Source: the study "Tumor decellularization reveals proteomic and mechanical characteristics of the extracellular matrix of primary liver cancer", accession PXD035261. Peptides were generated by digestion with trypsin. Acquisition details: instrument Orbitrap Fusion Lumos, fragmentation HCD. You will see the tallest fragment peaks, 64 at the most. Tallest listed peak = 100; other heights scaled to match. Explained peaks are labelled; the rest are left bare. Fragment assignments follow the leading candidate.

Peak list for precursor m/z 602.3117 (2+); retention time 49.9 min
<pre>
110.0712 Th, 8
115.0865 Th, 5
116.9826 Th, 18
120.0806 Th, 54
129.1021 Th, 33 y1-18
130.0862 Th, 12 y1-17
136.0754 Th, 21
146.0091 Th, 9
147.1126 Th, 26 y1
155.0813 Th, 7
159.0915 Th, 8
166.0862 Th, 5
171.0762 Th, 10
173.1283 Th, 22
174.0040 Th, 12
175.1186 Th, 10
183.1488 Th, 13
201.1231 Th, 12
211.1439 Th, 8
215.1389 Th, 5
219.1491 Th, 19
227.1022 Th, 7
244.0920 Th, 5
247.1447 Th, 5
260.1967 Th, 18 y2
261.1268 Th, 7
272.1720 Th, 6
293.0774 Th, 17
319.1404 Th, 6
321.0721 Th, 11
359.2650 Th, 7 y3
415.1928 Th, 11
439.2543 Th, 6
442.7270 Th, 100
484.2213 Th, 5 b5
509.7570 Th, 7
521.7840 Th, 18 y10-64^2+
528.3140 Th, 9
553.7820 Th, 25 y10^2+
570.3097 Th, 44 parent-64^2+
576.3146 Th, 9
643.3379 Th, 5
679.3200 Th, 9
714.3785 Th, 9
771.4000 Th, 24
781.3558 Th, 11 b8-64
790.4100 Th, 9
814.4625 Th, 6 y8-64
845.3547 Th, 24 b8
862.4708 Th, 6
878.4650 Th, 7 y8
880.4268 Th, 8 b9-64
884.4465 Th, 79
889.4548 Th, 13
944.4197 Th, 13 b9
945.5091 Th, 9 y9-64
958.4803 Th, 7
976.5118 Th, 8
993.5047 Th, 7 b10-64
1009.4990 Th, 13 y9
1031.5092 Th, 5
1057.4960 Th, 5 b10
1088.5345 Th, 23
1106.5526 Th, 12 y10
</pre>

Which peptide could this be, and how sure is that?
PPMGTVM[Oxidation]DVLK [90%] or PPM[Oxidation]GTVMDVLK [5%]

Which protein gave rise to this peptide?
Transforming growth factor-beta-induced protein ig-h3 (TGFBI, Q15582), residues 500 to 510.

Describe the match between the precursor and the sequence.
The theoretical m/z is 602.3092, which gives an error of +4.1 ppm.